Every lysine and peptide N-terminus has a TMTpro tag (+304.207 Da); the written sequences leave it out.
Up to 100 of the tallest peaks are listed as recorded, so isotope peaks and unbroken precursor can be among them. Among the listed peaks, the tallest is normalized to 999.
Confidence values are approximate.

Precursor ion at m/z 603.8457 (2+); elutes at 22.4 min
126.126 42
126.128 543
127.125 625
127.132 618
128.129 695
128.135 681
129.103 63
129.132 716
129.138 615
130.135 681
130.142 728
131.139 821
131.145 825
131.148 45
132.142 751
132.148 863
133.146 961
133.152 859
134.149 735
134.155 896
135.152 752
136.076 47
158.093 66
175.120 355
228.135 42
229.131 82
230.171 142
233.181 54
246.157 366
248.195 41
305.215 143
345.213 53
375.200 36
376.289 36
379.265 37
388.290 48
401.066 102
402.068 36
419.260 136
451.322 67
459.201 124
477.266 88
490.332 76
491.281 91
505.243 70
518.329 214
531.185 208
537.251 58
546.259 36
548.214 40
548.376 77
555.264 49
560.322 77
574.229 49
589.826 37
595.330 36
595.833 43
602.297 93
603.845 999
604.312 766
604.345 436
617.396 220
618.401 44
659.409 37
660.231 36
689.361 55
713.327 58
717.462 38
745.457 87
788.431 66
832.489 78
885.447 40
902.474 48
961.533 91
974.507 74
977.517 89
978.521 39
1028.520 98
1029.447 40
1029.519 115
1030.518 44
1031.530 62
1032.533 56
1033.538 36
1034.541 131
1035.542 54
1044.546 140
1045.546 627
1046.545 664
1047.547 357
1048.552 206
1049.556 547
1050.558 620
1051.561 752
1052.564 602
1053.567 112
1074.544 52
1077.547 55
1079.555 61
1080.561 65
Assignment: NVVQSEAR, very strong
Modifications: only the fixed ones
Calculated monoisotopic mass: 1205.6689 Da
Error: +6.6 ppm
Backbone bonds with an ion: 7 of 7
Taxon: Mus musculus
Residues the ladder does not order: none
Fragment matches: reporter (126.126) | reporter (126.128) | reporter (127.125) | reporter (127.132) | reporter (128.129) | reporter (128.135) | reporter (129.132) | reporter (129.138) | reporter (130.135) | reporter (130.142) | reporter (131.139) | reporter (131.145) | reporter (131.148) | reporter (132.142) | reporter (132.148) | reporter (133.146) | reporter (133.152) | reporter (134.149) | reporter (134.155) | reporter (135.152) | y1-NH3+ (158.093) | y1+ (175.120) | y2-NH3+ (229.131) | y2+ (246.157) | intact tag (305.215) | y3+ (375.200) | b1+ (419.260) | a2+ (490.332) | b2+ (518.329) | parent-NH3++ (595.330) | parent-NH3++ isotope (595.833) | parent++ (603.845) | parent++ isotope (604.345) | b3+ (617.396) | b3+ isotope (618.401) | y6+ (689.361) | a4+ (717.462) | b4+ (745.457) | y7+ (788.431) | b5+ (832.489) | b6+ (961.533)

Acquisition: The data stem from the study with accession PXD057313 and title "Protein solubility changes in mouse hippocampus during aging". Sample source (organism): Mus musculus. Digestion was done with trypsin. The instrument was Orbitrap Exploris 480, and the fragmentation method was HCD.